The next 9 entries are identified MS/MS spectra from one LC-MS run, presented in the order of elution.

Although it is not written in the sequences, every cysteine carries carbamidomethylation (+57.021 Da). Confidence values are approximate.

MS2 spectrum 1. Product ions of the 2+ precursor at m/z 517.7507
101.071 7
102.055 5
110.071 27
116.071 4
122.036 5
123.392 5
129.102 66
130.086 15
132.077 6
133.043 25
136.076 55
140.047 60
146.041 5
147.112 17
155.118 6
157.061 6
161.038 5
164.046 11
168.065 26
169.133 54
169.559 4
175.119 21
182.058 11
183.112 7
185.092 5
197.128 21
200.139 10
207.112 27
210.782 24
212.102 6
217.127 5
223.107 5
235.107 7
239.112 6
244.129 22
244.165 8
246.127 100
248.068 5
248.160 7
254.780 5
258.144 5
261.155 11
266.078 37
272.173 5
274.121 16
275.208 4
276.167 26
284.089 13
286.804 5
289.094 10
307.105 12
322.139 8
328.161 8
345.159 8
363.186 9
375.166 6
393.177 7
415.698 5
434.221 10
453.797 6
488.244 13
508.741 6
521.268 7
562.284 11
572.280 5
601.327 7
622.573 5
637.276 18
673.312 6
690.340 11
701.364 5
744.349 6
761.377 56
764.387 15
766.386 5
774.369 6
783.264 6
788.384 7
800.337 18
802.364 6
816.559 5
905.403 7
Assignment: CLAQQASEK
Confidence in the match: 99%
Chemical formula: C41H71N13O16S | Calculated mass: 1033.4862 Da | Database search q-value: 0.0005
Annotation: 147.112 is y1, 363.186 is y3, 434.221 is y4, 562.284 is y5, 690.340 is y6, 761.377 is y7, 274.121 is b2, 345.159 is b3, 129.102 is y1-H2O, 130.086 is y1-NH3, 258.144 is y2-H2O, 673.312 is y6-NH3, 744.349 is y7-NH3, 133.043 is a1, 246.127 is a2, 508.741 is precursor-H2O++, 328.161 is internal-AQQ, 101.071 is imm Q, 102.055 is imm E

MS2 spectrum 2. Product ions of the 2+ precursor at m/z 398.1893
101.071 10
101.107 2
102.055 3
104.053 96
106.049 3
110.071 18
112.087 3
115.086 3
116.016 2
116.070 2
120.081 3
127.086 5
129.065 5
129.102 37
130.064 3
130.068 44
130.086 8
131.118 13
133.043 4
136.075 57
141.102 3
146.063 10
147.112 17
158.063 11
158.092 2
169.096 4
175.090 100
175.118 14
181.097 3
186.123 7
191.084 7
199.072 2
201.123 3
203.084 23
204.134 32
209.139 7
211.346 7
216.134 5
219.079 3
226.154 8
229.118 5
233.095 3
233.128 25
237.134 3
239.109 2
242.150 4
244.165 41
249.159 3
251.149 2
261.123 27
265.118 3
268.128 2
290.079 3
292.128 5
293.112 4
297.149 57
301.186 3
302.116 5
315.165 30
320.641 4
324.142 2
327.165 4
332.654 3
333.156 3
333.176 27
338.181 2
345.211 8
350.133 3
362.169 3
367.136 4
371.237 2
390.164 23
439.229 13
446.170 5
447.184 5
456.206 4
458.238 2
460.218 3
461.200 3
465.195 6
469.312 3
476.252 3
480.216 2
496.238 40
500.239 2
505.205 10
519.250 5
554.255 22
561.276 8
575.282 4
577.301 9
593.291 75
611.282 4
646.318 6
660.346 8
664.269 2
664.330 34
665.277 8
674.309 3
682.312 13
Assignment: MAPYEGK
Confidence in the match: 99%
Chemical formula: C35H54N8O11S | Calculated mass: 794.3633 Da | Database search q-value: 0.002
Annotation: 147.112 is y1, 204.134 is y2, 333.176 is y3, 496.238 is y4, 593.291 is y5, 297.149 is y5++, 664.330 is y6, 203.084 is b2, 129.102 is y1-H2O, 130.086 is y1-NH3, 186.123 is y2-H2O, 315.165 is y3-H2O, 575.282 is y5-H2O, 646.318 is y6-H2O, 175.090 is a2, 141.102 is internal-AP-CO, 169.096 is internal-AP, 233.128 is internal-PY-CO, 261.123 is internal-PY, 265.118 is internal-YE-CO, 293.112 is internal-YE, 350.133 is internal-YEG, 390.164 is internal-PYE, 447.184 is internal-PYEG, 461.200 is internal-APYE, 101.107 is imm K, 102.055 is imm E, 104.053 is imm M, 136.075 is imm Y

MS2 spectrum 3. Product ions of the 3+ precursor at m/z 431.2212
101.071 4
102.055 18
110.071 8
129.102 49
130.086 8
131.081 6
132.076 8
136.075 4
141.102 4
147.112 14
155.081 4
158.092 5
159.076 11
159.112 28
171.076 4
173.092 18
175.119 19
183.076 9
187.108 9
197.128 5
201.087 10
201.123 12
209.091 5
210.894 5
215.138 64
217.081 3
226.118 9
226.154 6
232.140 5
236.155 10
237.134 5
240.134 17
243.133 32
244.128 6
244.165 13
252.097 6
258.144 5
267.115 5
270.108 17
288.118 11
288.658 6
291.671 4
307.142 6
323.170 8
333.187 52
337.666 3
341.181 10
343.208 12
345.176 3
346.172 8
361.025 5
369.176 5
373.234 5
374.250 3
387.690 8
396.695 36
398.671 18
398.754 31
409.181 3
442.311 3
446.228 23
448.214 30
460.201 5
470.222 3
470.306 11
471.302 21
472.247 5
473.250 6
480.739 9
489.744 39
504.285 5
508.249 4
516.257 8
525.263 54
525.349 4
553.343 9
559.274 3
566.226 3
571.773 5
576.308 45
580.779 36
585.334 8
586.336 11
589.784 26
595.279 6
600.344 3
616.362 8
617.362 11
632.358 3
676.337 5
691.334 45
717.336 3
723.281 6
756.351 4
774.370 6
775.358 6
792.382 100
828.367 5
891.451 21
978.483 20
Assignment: LEASAGSSTGNVAK
Confidence in the match: 95%
Chemical formula: C52H90N16O22 | Calculated mass: 1290.6416 Da | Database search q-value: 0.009
Annotation: 147.112 is y1, 159.112 is y3++, 891.451 is y10, 446.228 is y10++, 978.483 is y11, 489.744 is y11++, 525.263 is y12++, 589.784 is y13++, 243.133 is b2, 129.102 is y1-H2O, 130.086 is y1-NH3, 201.123 is y2-NH3, 480.739 is y11-H2O++, 516.257 is y12-H2O++, 580.779 is y13-H2O++, 215.138 is a2, 270.108 is internal-EAS-H2O, 288.118 is internal-EAS, 102.055 is imm E

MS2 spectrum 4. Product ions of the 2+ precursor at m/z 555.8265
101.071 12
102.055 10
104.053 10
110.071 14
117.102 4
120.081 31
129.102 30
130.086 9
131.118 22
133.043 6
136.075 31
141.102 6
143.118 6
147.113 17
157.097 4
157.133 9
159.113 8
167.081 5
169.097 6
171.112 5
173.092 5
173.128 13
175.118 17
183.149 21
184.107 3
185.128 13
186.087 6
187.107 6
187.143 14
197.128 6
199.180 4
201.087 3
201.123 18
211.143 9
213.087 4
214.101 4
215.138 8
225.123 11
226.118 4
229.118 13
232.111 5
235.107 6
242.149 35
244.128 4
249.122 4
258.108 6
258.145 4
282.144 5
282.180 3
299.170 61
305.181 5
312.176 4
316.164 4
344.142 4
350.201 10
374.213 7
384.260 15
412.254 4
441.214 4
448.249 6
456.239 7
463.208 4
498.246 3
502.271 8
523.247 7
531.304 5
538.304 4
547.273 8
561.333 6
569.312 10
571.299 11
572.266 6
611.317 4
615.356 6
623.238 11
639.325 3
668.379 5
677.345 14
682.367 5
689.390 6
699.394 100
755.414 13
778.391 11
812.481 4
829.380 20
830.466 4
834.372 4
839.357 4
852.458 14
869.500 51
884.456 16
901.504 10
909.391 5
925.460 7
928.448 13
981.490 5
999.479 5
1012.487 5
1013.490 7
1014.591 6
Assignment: LQGLPAMRPK
Confidence in the match: 99%
Chemical formula: C49H87N15O12S | Calculated mass: 1109.6379 Da | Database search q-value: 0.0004
Annotation: 147.113 is y1, 531.304 is y4, 699.394 is y6, 350.201 is y6++, 812.481 is y7, 869.500 is y8, 242.149 is b2, 299.170 is b3, 412.254 is b4, 129.102 is y1-H2O, 130.086 is y1-NH3, 682.367 is y6-NH3, 225.123 is b2-NH3, 282.144 is b3-NH3, 384.260 is a4, 282.180 is internal-LPA, 456.239 is internal-PAMR, 101.071 is imm Q, 104.053 is imm M
Probable co-eluting peptide: VSFTGSVETGK (2+), giving 187.107 is b2, 305.181 is y3, 677.345 is y7, 778.391 is y8, 925.460 is y9, 1012.487 is y10

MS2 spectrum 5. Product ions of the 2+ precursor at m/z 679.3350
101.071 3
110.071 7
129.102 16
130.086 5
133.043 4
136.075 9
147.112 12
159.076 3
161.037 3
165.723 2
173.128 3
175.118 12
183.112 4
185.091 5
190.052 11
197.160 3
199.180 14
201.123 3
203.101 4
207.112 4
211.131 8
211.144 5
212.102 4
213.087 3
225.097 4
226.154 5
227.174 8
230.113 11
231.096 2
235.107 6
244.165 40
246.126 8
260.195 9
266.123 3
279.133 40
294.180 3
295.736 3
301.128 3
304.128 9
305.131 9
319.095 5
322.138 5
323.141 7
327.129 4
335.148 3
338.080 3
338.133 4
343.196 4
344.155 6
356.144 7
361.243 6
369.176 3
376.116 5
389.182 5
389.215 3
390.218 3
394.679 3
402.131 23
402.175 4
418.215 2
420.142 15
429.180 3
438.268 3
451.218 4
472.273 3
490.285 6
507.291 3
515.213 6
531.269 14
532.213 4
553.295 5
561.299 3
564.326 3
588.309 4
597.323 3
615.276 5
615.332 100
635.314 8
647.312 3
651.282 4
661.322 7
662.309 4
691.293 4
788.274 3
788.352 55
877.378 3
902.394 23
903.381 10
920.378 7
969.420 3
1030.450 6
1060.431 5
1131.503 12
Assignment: LLTQNPCPVCR
Confidence in the match: 90%
Chemical formula: C56H96N18O17S2 | Calculated mass: 1356.6642 Da | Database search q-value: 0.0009
Annotation: 175.118 is y1, 335.148 is y2, 531.269 is y4, 691.293 is y5, 788.352 is y6, 394.679 is y6++, 902.394 is y7, 1030.450 is y8, 1131.503 is y9, 227.174 is b2, 438.268 is b4-H2O, 553.295 is b5-NH3, 199.180 is a2, 343.196 is internal-LTQ, 344.155 is internal-TQN, 101.071 is imm Q, 133.043 is imm C(cam)

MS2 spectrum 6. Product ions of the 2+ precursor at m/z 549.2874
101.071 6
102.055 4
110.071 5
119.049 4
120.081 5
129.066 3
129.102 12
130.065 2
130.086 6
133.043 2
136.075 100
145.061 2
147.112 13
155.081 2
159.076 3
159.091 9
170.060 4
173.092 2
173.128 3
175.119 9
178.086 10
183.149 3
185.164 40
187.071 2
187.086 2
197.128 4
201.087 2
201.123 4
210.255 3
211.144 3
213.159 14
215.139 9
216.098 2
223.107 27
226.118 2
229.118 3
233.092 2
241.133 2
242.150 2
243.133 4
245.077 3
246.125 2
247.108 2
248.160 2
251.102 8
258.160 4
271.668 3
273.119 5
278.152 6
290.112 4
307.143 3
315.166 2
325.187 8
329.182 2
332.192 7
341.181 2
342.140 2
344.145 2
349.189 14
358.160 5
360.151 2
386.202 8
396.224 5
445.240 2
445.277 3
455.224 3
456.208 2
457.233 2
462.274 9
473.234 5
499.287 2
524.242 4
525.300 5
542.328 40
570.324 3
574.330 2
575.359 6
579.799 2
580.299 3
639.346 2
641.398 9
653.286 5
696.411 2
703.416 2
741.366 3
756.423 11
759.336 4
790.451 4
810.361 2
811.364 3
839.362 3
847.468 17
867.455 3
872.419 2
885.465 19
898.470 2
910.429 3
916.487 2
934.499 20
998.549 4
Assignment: YSGSQLIAMK
Confidence in the match: 99%
Chemical formula: C48H80N12O15S | Calculated mass: 1096.5587 Da | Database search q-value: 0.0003
Annotation: 147.112 is y1, 278.152 is y2, 349.189 is y3, 462.274 is y4, 575.359 is y5, 703.416 is y6, 790.451 is y7, 847.468 is y8, 934.499 is y9, 251.102 is b2, 129.102 is y1-H2O, 130.086 is y1-NH3, 916.487 is y9-H2O, 233.092 is b2-H2O, 290.112 is b3-H2O, 223.107 is a2, 273.119 is internal-GSQ, 329.182 is internal-SQL, 360.151 is internal-SGSQ, 386.202 is internal-GSQL, 101.071 is imm Q, 136.075 is imm Y
Probable co-eluting peptide: VLEDVPLNAK (2+), giving 213.159 is b2, 332.192 is y3, 445.277 is y4, 542.328 is y5, 641.398 is y6, 756.423 is y7, 885.465 is y8, 998.549 is y9

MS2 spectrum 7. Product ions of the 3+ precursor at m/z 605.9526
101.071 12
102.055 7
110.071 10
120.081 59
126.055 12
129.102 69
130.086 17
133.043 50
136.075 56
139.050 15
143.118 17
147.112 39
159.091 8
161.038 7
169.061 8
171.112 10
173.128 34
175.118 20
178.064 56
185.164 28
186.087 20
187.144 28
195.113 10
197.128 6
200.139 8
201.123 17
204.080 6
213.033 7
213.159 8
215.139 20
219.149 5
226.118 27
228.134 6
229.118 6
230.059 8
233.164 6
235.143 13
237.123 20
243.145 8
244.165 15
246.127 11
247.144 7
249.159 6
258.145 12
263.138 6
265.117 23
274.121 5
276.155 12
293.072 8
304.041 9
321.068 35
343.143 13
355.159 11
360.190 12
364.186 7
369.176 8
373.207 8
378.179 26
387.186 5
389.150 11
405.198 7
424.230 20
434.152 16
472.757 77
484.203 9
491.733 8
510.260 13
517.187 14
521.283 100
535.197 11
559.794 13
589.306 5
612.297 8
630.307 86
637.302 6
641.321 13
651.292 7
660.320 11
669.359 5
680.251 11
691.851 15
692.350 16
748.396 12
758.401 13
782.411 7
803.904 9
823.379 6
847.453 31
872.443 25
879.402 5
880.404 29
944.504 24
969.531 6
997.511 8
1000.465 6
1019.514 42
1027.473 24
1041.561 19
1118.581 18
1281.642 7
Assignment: CCLTYVFNKPQEEK
Confidence in the match: 99%
Chemical formula: C79H122N20O25S2 | Calculated mass: 1814.8331 Da | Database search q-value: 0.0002
Annotation: 147.112 is y1, 276.155 is y2, 405.198 is y3, 630.307 is y5, 758.401 is y6, 872.443 is y7, 1019.514 is y8, 510.260 is y8++, 1118.581 is y9, 559.794 is y9++, 1281.642 is y10, 641.321 is y10++, 691.851 is y11++, 748.396 is y12++, 321.068 is b2, 434.152 is b3, 535.197 is b4, 129.102 is y1-H2O, 130.086 is y1-NH3, 258.145 is y2-H2O, 387.186 is y3-H2O, 612.297 is y5-H2O, 517.187 is b4-H2O, 680.251 is b5-H2O, 133.043 is a1, 293.072 is a2, 355.159 is internal-PQE, 364.186 is internal-TYV, 484.203 is internal-PQEE, 101.071 is imm Q, 102.055 is imm E, 120.081 is imm F, 136.075 is imm Y, 692.350 is y11++ M+1

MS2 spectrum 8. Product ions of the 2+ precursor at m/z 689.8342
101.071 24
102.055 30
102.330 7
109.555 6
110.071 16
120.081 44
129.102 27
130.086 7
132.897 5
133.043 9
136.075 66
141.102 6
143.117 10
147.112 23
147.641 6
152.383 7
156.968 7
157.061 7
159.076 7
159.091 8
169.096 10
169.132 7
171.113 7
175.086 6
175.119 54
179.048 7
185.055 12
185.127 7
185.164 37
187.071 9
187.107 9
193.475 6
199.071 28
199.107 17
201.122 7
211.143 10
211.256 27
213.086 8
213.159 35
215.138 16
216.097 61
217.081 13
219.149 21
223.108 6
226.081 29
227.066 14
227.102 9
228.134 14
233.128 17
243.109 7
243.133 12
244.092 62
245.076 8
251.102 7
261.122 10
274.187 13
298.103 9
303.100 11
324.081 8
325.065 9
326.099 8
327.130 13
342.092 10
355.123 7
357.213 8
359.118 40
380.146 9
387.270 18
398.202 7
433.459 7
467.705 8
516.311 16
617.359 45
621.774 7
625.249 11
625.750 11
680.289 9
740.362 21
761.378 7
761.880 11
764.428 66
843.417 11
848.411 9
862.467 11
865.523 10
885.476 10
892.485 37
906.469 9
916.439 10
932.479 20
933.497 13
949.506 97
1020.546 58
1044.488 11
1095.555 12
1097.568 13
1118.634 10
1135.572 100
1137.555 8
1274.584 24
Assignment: NEDAGQFTELVR
Confidence in the match: 99%
Chemical formula: C58H91N17O22 | Calculated mass: 1377.6525 Da | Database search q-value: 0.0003
Annotation: 175.119 is y1, 274.187 is y2, 387.270 is y3, 516.311 is y4, 617.359 is y5, 764.428 is y6, 892.485 is y7, 949.506 is y8, 1020.546 is y9, 1135.572 is y10, 244.092 is b2, 359.118 is b3, 932.479 is y8-NH3, 226.081 is b2-H2O, 227.066 is b2-NH3, 342.092 is b3-NH3, 216.097 is a2, 159.076 is internal-DA-CO, 185.164 is internal-LV-CO, 187.071 is internal-DA, 213.159 is internal-LV, 215.138 is internal-EL-CO, 217.081 is internal-ED-CO, 243.133 is internal-EL, 245.076 is internal-ED, 101.071 is imm Q, 102.055 is imm E, 120.081 is imm F

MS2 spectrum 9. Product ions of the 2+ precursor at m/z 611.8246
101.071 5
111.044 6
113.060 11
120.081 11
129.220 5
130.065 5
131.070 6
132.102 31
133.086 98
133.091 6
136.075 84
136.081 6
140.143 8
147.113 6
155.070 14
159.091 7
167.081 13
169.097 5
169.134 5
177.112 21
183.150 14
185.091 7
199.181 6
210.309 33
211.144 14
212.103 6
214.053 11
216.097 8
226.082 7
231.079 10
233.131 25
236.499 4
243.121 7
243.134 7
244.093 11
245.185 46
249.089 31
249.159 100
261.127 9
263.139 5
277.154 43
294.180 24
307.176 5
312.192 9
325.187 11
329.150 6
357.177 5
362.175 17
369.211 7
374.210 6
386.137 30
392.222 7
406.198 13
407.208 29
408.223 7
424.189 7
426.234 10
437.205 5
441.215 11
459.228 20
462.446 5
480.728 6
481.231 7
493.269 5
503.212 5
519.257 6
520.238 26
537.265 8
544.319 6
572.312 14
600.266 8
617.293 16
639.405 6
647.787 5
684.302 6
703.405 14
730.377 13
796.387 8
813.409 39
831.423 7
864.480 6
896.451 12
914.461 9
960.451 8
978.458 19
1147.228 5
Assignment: YLENPLTM[Oxidation]LL
Confidence in the match: 99%
Chemical formula: C56H91N11O17S | Calculated mass: 1221.6315 Da | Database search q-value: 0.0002
Annotation: 132.102 is y1, 245.185 is y2, 392.222 is y3, 493.269 is y4, 703.405 is y6, 277.154 is b2, 406.198 is b3, 520.238 is b4, 617.293 is b5, 730.377 is b6, 831.423 is b7, 978.458 is b8, 374.210 is y3-H2O, 639.405 is y6-CH4SO, 503.212 is b4-NH3, 600.266 is b5-NH3, 813.409 is b7-H2O, 914.461 is b8-CH4SO, 960.451 is b8-H2O, 249.159 is a2, 294.180 is internal-PLT-H2O, 312.192 is internal-PLT, 325.187 is internal-NPL, 357.177 is internal-LEN, 362.175 is internal-LTM[Oxidation], 426.234 is internal-NPLT, 459.228 is internal-PLTM[Oxidation], 572.312 is internal-PLTM[Oxidation]L, 136.075 is imm Y

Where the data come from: Sample from Actinia fragacea. Recorded for this sample: material: nematocysts; extract: SDT buffer protein extract, trypsin digest. Digestion was done with trypsin. Spectrometer: Q Exactive HF.